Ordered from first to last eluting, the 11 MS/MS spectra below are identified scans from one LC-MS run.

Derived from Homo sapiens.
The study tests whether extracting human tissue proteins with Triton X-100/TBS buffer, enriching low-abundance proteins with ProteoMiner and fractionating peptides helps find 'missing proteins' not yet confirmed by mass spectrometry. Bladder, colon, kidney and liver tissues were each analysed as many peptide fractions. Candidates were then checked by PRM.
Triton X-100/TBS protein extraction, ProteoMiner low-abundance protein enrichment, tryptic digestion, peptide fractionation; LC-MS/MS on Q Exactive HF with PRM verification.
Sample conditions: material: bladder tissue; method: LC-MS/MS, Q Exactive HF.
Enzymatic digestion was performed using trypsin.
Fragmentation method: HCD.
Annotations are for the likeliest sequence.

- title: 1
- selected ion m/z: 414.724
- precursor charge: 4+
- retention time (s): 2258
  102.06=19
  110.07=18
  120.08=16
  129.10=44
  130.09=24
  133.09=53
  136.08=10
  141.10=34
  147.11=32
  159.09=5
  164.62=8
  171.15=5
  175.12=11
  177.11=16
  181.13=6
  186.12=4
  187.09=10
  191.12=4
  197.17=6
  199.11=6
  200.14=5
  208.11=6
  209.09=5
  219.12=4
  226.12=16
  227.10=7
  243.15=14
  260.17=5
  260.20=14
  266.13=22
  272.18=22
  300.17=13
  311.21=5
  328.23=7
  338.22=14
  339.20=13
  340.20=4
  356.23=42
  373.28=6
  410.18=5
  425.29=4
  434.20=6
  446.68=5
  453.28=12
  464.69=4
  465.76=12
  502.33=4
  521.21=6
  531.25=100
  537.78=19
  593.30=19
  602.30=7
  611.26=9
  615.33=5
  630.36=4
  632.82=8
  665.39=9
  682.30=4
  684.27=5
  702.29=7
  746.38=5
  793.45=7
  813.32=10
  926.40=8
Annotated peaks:
y1 +K: 147.11
y2 +L: 260.20
y3 +L: 373.28
y4 +E: 502.33
y5 +Y: 665.39
y6 +Q: 793.45
y7^2+ +H: 465.76
y9^2+ +GS: 537.78
y10^2+ +E: 602.30
b2 +KN: 243.15
b3 +I: 356.23
b4 +P: 453.28
y1-H2O: 129.10
y1-NH3: 130.09
y10-H2O^2+: 593.30
b2-NH3: 226.12
b3-H2O: 338.22
b3-NH3: 339.20
b13-H2O^2+: 746.38
a3: 328.23
a4: 425.29
internal-GSHQ: 410.18
imm. E: 102.06
imm. H: 110.07
imm. Y: 136.08
Proposed sequence: KNIPEGSHQYELLK (near certain)
Cleavages seen: 11 of 13 | Neutral mass: 1654.867 Da

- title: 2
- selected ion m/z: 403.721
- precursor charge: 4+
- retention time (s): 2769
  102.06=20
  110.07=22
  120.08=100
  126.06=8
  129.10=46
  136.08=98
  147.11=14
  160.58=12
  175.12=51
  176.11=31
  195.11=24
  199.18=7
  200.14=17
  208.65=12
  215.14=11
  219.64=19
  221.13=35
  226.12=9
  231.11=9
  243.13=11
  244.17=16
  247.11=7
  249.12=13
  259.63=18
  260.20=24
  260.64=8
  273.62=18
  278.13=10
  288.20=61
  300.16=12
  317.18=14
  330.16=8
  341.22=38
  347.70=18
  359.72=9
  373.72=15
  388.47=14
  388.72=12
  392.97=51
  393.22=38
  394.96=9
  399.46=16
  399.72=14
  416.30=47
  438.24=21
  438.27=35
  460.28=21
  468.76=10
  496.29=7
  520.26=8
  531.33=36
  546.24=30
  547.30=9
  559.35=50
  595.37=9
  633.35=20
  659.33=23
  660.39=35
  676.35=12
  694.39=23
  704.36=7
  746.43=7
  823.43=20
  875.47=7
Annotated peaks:
y1 +R: 175.12
y2 +L: 288.20
y3 +K: 416.30
y3^2+: 208.65
y4 +D: 531.33
y5 +Y: 694.39
y5^2+: 347.70
y6 +E: 823.43
y7^2+ +I: 468.76
b5: 676.35
y3-NH3^2+: 200.14
b2-NH3^2+: 160.58
b4-NH3: 546.24
b4-NH3^2+: 273.62
b5-NH3: 659.33
b5-NH3^2+: 330.16
parent-NH3^4+: 399.46
internal-RPEL: 496.29
imm. E: 102.06
imm. H: 110.07
imm. Y: 136.08
parent-NH3^4+ isotope: 399.72
Proposed sequence: [Carbamyl]-HRPELIEYDKLR (near certain)
Cleavages seen: 7 of 11 | Neutral mass: 1610.855 Da

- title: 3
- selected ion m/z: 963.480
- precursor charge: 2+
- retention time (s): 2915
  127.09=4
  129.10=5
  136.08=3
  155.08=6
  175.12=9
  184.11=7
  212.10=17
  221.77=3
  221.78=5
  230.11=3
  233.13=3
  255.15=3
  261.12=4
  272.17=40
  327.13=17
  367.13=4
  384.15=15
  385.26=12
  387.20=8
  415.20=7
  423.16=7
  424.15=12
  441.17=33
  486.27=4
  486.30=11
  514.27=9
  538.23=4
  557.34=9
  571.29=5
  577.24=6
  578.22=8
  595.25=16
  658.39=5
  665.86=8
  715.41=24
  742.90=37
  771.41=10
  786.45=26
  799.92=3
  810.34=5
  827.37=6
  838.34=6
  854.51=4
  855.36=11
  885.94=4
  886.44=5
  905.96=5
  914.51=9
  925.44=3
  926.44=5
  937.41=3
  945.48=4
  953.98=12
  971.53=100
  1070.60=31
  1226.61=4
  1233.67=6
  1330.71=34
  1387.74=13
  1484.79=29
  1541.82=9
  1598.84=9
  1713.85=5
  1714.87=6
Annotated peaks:
y1 +R: 175.12
y2 +P: 272.17
y3 +L: 385.26
y4 +T: 486.30
y5 +A: 557.34
y6 +T: 658.39
y7 +G: 715.41
y8 +A: 786.45
y9 +Q: 914.51
y10 +G: 971.53
y10^2+: 486.27
y11 +V: 1070.60
y12 +Y: 1233.67
y13 +P: 1330.71
y13^2+: 665.86
y14 +G: 1387.74
y15 +P: 1484.79
y15^2+: 742.90
y16 +G: 1541.82
y16^2+: 771.41
y17 +G: 1598.84
y17^2+: 799.92
y2-NH3: 255.15
internal-GP-CO: 127.09
internal-GP: 155.08
internal-GGP: 212.10
internal-AGT: 230.11
internal-PY-CO: 233.13
internal-PY: 261.12
internal-PGPY: 415.20
internal-PGPYV: 514.27
internal-PGPYVG: 571.29
imm. Y: 136.08
Proposed sequence: [Acetyl]-NGNGGPGPYVGQAGTATLPR (near certain)
Cleavages seen: 17 of 19 | Neutral mass: 1924.945 Da

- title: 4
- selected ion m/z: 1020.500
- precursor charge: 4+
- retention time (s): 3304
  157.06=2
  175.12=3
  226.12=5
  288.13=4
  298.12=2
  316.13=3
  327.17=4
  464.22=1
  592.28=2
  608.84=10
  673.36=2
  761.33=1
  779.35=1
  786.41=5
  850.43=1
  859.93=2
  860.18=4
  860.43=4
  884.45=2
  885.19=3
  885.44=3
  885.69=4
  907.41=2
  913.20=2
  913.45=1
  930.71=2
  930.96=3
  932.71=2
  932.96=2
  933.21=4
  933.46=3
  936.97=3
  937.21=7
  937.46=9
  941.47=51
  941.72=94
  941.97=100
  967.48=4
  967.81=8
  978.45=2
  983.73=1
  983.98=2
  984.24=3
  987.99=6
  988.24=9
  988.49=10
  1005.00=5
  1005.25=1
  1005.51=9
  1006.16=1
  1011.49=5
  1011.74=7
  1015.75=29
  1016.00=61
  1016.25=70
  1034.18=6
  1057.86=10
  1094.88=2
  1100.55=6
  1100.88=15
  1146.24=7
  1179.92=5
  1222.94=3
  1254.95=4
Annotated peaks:
y1 +R: 175.12
y10^2+: 608.84
y11^2+ +E: 673.36
y13^2+ +PE: 786.41
y17^2+: 1005.00
y22^3+: 850.43
y25^3+ +SYT: 967.48
y27^3+ +SI: 1034.18
y28^3+ +A: 1057.86
y29^3+ +Q: 1100.55
y30^3+ +H: 1146.24
y31^3+ +T: 1179.92
y33^3+ +PQ: 1254.95
y33^4+: 941.47
y34^4+ +W: 987.99
b2 +EW: 316.13
b6: 779.35
b7 +Q: 907.41
b8 +A: 978.45
b2-H2O: 298.12
b6-H2O: 761.33
a2: 288.13
parent-H2O^4+: 1015.75
parent-NH3^4+: 1016.00
internal-PQT: 327.17
internal-PQTH: 464.22
internal-PQTHQ: 592.28
y33^4+ isotope: 941.72
y33^4+ 2nd isotope: 941.97
y25^3+ isotope: 967.81
y34^4+ isotope: 988.24
y34^4+ 2nd isotope: 988.49
y17^2+ isotope: 1005.51
parent-NH3^4+ isotope: 1016.25
y29^3+ isotope: 1100.88
Proposed sequence: EWPQTHQASISYTGPTERPPNEPEETPVQRPSLYR as its M+1 isotope (very likely)
Cleavages seen: 14 of 34 | Neutral mass: 4077.971 Da (M+1 peak)

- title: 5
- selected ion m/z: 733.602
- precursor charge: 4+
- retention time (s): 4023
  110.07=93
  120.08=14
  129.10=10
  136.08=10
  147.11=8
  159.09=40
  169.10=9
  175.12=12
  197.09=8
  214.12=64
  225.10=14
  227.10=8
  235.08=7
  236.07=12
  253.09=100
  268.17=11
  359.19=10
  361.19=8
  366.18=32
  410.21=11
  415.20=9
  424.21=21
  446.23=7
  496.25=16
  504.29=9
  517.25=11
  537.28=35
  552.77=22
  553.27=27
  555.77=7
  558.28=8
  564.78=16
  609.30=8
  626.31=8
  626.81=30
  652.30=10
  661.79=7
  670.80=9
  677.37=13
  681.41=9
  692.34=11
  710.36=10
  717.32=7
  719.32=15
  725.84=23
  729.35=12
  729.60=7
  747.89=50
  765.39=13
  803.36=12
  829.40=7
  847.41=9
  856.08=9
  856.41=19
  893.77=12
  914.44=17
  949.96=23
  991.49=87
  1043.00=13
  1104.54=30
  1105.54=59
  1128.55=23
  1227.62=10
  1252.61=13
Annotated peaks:
y1 +R: 175.12
y5: 537.28
y6 +N[Deamidated]: 652.30
y7 +L: 765.39
y9 +PE: 991.49
y9^2+: 496.25
y10 +H: 1128.55
y10^2+: 564.78
y11 +V: 1227.62
y14^2+ +PAV: 747.89
y17^2+ +SMD: 914.44
y18^2+ +A: 949.96
y19^2+ +W: 1043.00
y24^3+: 856.08
y25^3+ +L: 893.77
b2 +DH: 253.09
b3 +L: 366.18
b6 +TAA: 609.30
b8 +TH: 847.41
b8^2+: 424.21
b9^2+ +W: 517.25
b10^2+ +A: 552.77
b13^2+ +SMD: 719.32
b15^2+ +PA: 803.36
y10-H2O^2+: 555.77
b2-H2O: 235.08
b7-H2O: 692.34
b8-H2O: 829.40
b8-H2O^2+: 415.20
a2: 225.10
parent-NH3^4+: 729.35
internal-PA: 169.10
internal-PE: 227.10
internal-PAV: 268.17
internal-PAVVH: 504.29
imm. H: 110.07
imm. Y: 136.08
imm. W: 159.09
b10^2+ isotope: 553.27
parent-NH3^4+ isotope: 729.60
y24^3+ isotope: 856.41
Proposed sequence: DHLTAATHWASMDPAVVHPELN[Deamidated]GAAYR (near certain)
Cleavages seen: 15 of 26 | Neutral mass: 2930.379 Da
Probably co-isolated: VNFPENGFLSPDK (2+, m/z 732.36): y1 147.11, b2 214.12, y3 359.19, b3 361.19, y4 446.23, b10 1105.54

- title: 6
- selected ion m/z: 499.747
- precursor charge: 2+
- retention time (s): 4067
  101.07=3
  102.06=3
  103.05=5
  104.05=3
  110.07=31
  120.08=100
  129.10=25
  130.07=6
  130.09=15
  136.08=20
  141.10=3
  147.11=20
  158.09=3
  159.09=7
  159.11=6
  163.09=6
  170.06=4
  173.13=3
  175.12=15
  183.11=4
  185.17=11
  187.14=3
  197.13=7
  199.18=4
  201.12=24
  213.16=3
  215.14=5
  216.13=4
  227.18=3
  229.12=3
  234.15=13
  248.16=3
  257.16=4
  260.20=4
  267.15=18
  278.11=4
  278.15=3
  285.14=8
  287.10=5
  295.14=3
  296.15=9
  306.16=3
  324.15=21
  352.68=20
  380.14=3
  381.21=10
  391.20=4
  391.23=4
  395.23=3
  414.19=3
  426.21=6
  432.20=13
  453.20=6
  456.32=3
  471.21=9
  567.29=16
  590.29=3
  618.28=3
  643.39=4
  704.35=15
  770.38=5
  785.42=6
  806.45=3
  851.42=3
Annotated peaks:
y1 +K: 147.11
y2 +S: 234.15
y3 +F: 381.21
y4 +W: 567.29
y5 +H: 704.35
y5^2+: 352.68
y6 +F: 851.42
y6^2+: 426.21
b2 +FF: 295.14
b3 +H: 432.20
b4 +W: 618.28
y1-H2O: 129.10
y1-NH3: 130.09
y2-H2O: 216.13
b3-H2O: 414.19
a2: 267.15
a4: 590.29
internal-FH: 285.14
internal-HW-CO: 296.15
internal-HW: 324.15
internal-FHW: 471.21
imm. H: 110.07
imm. F: 120.08
imm. W: 159.09
Proposed sequence: FFHWFSK (near certain)
Cleavages seen: 6 of 6 | Neutral mass: 997.479 Da

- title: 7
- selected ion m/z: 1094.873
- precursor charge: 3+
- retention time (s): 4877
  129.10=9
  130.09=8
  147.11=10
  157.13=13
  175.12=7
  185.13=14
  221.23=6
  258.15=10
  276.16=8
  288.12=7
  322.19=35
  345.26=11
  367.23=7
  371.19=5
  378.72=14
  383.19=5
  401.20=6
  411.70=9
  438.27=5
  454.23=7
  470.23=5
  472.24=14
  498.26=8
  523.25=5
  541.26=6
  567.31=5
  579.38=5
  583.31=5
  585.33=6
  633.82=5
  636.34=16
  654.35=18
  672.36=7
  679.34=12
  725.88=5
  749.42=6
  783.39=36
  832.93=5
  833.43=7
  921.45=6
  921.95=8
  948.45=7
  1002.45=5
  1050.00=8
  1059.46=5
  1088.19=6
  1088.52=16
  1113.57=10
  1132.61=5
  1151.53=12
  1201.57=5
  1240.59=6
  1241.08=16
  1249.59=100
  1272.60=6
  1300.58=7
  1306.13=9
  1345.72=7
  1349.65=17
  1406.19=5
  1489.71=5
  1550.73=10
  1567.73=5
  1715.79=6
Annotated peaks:
y1 +R: 175.12
y2 +F: 322.19
y5 +IED: 679.34
y10: 1300.58
y12 +HI: 1550.73
y17^2+: 1002.45
y18^2+ +N: 1059.46
y20^2+ +IA: 1151.53
y22^2+ +PV: 1249.59
y23^2+ +I: 1306.13
y24^2+ +S: 1349.65
y25^2+ +L: 1406.19
b2 +AI: 185.13
b4 +AD: 371.19
b5 +T: 472.24
b6 +L: 585.33
b7 +S: 672.36
y22-H2O^2+: 1240.59
y22-NH3^2+: 1241.08
b5-H2O: 454.23
b6-H2O: 567.31
b7-H2O: 654.35
a2: 157.13
internal-ADT: 288.12
internal-IADT: 401.20
Proposed sequence: AIADTLSIPVIANGGSHDHIQQYSDIEDFR (very likely)
Cleavages seen: 14 of 29 | Neutral mass: 3281.597 Da

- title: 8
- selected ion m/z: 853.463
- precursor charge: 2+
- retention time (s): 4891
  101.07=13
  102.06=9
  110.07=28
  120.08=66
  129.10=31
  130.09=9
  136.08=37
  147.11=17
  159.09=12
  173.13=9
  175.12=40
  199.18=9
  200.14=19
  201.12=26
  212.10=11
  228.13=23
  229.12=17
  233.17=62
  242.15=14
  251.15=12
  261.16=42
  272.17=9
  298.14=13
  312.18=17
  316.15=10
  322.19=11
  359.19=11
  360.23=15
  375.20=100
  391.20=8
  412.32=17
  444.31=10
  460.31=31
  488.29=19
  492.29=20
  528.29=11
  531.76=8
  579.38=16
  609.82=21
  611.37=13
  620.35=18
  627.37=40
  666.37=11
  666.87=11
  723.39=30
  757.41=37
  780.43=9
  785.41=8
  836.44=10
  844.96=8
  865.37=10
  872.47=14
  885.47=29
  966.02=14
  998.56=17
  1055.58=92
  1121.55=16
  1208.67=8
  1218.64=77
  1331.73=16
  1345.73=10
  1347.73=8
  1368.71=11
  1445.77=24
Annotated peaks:
y1 +R: 175.12
y2 +F: 322.19
y4 +GI: 492.29
y5 +Q: 620.35
y6 +H: 757.41
y7 +Q: 885.47
y8 +L: 998.56
y9 +G: 1055.58
y9^2+: 528.29
y10 +Y: 1218.64
y10^2+: 609.82
y11 +L: 1331.73
y11^2+: 666.37
y12 +N: 1445.77
y12^2+: 723.39
b2 +FI: 261.16
b3 +N: 375.20
b4 +L: 488.29
a2: 233.17
parent-NH3^2+: 844.96
internal-IN-CO: 200.14
internal-IN: 228.13
internal-LQ: 242.15
internal-NLY: 391.20
imm. Q: 101.07
imm. H: 110.07
imm. F: 120.08
imm. Y: 136.08
y11^2+ isotope: 666.87
Proposed sequence: FINLYGLQHQGIFR (near certain)
Cleavages seen: 11 of 13 | Neutral mass: 1704.911 Da

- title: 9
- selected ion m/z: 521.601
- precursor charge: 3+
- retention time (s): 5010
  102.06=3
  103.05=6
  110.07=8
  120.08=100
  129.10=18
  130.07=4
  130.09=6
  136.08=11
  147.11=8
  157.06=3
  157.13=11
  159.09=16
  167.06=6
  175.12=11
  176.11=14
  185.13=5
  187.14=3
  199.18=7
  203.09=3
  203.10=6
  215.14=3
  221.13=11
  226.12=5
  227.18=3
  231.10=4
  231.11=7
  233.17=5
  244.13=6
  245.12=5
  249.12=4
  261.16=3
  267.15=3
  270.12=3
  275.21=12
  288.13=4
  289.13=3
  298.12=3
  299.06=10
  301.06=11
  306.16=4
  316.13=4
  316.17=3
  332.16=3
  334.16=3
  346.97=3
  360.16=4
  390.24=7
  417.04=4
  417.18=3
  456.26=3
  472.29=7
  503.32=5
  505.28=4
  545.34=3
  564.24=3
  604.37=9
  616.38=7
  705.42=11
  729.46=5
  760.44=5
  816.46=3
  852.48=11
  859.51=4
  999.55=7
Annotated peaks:
y1 +K: 147.11
y2 +K: 275.21
y3 +D: 390.24
y4 +I: 503.32
y5 +T: 604.37
y6 +T: 705.42
y7 +F: 852.48
y8 +F: 999.55
b2 +FT: 249.12
b4 +EW: 564.24
y1-H2O: 129.10
y1-NH3: 130.09
b2-H2O: 231.11
b3-H2O: 360.16
a2: 221.13
internal-TI-CO: 187.14
internal-TT: 203.10
internal-TI: 215.14
internal-TE: 231.10
internal-DK: 244.13
internal-EW-CO: 288.13
internal-EW-H2O: 298.12
internal-WF-CO: 306.16
internal-EW: 316.13
internal-WF: 334.16
internal-TEW: 417.18
imm. E: 102.06
imm. F: 120.08
imm. W: 159.09
Proposed sequence: FTEWFFTTIDKK (near certain)
Cleavages seen: 9 of 11 | Neutral mass: 1561.781 Da

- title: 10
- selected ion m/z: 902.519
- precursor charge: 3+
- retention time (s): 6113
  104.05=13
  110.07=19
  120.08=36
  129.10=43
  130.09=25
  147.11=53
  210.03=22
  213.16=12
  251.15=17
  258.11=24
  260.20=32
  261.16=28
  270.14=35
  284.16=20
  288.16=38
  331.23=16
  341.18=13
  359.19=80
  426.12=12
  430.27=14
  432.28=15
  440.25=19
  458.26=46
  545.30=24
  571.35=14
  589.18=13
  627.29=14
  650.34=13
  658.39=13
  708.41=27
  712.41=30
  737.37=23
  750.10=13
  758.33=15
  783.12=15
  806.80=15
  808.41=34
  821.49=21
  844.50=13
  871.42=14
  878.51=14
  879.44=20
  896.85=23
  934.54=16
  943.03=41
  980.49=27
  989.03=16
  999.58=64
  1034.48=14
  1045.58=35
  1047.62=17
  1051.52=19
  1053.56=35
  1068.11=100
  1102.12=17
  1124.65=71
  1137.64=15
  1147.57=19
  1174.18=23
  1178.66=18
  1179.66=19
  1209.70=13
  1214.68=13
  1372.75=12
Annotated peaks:
y1 +K: 147.11
y2 +L: 260.20
y3 +A: 331.23
y4 +T: 432.28
y17^2+: 878.51
y18^2+ +E: 943.03
y19^2+ +L: 999.58
y20^2+ +H: 1068.11
y21^2+ +L: 1124.65
y22^2+ +V: 1174.18
y23^2+ +A: 1209.70
y23^3+: 806.80
y24^3+ +L: 844.50
b3 +SSL: 288.16
b4 +A: 359.19
b5 +V: 458.26
b6 +L: 571.35
b7 +H: 708.41
b8 +L: 821.49
b19^2+: 989.03
b20^2+ +L: 1045.58
b21^2+ +L: 1102.12
b22^2+ +A: 1137.64
y1-H2O: 129.10
y1-NH3: 130.09
b3-H2O: 270.14
b4-H2O: 341.18
b5-H2O: 440.25
b24-H2O^2+: 1214.68
a5: 430.27
parent-NH3^3+: 896.85
internal-VL: 213.16
internal-LH: 251.15
imm. M: 104.05
imm. H: 110.07
Proposed sequence: SSLAVLHLENASLSGRPLMLLATALK (near certain)
Cleavages seen: 15 of 25 | Neutral mass: 2704.535 Da

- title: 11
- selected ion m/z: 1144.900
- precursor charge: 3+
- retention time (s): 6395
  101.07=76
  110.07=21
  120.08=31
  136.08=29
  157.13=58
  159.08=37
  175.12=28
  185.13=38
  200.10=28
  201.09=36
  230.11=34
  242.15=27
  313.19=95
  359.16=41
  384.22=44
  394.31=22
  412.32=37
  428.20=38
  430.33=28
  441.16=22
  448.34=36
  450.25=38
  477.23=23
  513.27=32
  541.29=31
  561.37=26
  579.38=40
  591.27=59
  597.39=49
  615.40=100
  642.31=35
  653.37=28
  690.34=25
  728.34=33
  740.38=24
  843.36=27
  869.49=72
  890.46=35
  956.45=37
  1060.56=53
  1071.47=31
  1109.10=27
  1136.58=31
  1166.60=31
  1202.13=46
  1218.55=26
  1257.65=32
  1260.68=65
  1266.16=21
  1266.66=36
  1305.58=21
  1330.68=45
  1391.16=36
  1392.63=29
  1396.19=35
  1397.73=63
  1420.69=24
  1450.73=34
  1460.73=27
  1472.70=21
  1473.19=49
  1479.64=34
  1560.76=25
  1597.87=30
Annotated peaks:
y4: 477.23
y5 +N: 591.27
y6 +V: 690.34
y8 +SL: 890.46
y10 +GL: 1060.56
y12 +SL: 1260.68
y13 +H: 1397.73
y20^2+: 1109.10
y21^2+ +D: 1166.60
y22^2+ +A: 1202.13
y23^2+ +Q: 1266.16
y24^2+ +E: 1330.68
y25^2+ +M: 1396.19
y26^2+ +E: 1460.73
y28^2+ +AE: 1560.76
b2 +AL: 185.13
b3 +Q: 313.19
b4 +A: 384.22
b5 +E: 513.27
b6 +E: 642.31
y4-H2O^2+: 230.11
y23-NH3^2+: 1257.65
a2: 157.13
internal-QA: 200.10
internal-AE: 201.09
internal-LQ: 242.15
imm. Q: 101.07
imm. H: 110.07
imm. Y: 136.08
y23^2+ isotope: 1266.66
Proposed sequence: ALQAEEMEQADYEITLSLHSLGLSLVNNESK (near certain)
Cleavages seen: 17 of 30 | Neutral mass: 3431.678 Da